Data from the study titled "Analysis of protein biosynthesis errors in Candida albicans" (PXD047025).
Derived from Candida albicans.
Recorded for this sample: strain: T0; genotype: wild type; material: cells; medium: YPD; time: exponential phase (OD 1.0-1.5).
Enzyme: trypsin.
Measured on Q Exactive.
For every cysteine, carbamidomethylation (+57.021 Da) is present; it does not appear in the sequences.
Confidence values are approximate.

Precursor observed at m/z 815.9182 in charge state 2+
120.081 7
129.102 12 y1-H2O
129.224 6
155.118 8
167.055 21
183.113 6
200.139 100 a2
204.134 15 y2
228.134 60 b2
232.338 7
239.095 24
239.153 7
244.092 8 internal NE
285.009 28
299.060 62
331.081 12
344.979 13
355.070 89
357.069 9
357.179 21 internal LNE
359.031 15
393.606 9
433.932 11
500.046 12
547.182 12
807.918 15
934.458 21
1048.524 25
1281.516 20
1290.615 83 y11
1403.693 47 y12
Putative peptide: NILNELQDETEKGK (0.90)
Calculated monoisotopic mass: 1629.8210 Da | Bond coverage: 3 of 13 | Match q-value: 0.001 | Protein match: Ribonuclease H (CAALFM_C602880WA, A0A1D8PQ03) | Location: 117-130 | Protein's organism: Candida albicans | Precursor neutral mass: 1629.822 Da | Order not fixed by the main ion series: N1-I2, N4-K12, G13-K14